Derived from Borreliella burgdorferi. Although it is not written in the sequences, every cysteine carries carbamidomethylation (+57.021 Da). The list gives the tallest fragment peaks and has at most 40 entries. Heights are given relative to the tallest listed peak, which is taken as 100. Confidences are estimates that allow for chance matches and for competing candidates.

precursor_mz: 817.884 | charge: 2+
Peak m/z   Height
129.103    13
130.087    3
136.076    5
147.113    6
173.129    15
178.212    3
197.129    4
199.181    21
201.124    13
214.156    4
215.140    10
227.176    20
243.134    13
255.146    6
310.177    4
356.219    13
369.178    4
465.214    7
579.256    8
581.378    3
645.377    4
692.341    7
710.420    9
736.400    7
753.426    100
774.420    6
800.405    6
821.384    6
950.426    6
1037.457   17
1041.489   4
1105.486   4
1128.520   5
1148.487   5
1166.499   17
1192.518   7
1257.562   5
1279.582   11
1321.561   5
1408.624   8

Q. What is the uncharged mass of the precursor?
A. That works out to 1633.753 Da: (m/z − 1.00728) × 2.

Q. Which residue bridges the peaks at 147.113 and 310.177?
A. Difference 163.064, in line with tyrosine (Y) (residue mass 163.063).

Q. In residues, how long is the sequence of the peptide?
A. 13 residues.

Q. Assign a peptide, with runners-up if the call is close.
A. SLIESYDEM(+15.99)QIYK
Est. probability: 99%
Alternatives: none found

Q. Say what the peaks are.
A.
m/z 173.129: a2
m/z 201.124: b2
m/z 129.103: y1-H2O
m/z 1192.518: y9
m/z 147.113: y1
m/z 1128.520: y9-CH4SO
m/z 136.076: imm. Y
m/z 1321.561: y10
m/z 1257.562: y10-CH4SO
m/z 1105.486: y8
m/z 310.177: y2
m/z 1041.489: y8-CH4SO
m/z 130.087: y1-NH3

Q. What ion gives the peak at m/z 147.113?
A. The m/z 147.113 peak is y1, meaning the last residue (K), charge 1+.

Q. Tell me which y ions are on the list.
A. y1, y2, y8, y9 and y10.

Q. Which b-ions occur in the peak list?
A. b2.